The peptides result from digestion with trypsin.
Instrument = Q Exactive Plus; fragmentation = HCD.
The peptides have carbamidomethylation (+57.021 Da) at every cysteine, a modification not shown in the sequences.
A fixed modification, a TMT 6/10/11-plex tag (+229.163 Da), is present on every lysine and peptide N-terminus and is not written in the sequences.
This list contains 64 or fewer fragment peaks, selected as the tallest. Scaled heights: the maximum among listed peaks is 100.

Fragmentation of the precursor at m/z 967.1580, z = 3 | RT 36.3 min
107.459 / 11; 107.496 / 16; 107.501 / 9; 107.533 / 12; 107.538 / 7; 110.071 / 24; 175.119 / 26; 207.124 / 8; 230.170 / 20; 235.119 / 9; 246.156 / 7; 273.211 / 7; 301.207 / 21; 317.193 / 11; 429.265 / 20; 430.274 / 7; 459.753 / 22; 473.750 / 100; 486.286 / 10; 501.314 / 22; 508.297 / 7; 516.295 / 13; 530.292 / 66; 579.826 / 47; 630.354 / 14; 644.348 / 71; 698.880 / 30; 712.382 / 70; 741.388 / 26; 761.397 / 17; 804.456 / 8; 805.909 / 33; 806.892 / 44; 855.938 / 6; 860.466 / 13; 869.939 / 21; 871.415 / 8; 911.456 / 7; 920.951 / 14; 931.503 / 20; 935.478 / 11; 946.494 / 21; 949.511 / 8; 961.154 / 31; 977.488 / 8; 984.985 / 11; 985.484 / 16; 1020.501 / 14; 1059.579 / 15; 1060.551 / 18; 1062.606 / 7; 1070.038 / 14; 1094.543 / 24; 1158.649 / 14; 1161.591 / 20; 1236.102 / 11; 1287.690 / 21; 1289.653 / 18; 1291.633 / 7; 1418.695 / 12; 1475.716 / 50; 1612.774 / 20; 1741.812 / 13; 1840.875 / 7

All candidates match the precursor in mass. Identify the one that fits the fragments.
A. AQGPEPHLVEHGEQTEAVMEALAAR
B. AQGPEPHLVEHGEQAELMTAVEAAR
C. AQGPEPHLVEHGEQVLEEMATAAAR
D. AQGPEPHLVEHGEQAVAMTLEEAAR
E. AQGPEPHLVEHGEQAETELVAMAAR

It is A, AQGPEPHLVEHGEQTEAVMEALAAR.

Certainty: 0.99
Identified fragments: 110.07 is imm H, 175.12 is y1, 207.12 is internal-PH-CO, 230.17 is whole tag, 235.12 is internal-PH, 246.16 is y2, 273.21 is a1, 301.21 is b1, 317.19 is y3, 429.27 is b2, 430.27 is y4, 473.75 is b7++, 486.29 is b3, 501.31 is y5, 530.29 is b8++, 579.83 is b9++, 630.35 is y6, 644.35 is b10++, 712.38 is b5, 741.39 is b12++, 761.40 is y7, 805.91 is b13++, 806.89 is y15++, 860.47 is y8, 869.94 is b14++, 871.42 is y16++, 911.46 is b15-H2O++, 920.95 is y17++, 931.50 is y9, 946.49 is b7, 961.15 is p-H2O+++, 977.49 is y18++, 984.99 is b16++, 985.48 is b16++ iso1, 1020.50 is b17++, 1059.58 is b8, 1060.55 is y10, 1070.04 is b18++, 1094.54 is y20++, 1158.65 is b9, 1161.59 is y11, 1236.10 is y23++, 1287.69 is b10, 1289.65 is y12, 1418.70 is y13, 1475.72 is y14, 1612.77 is y15, 1741.81 is y16, 1840.88 is y17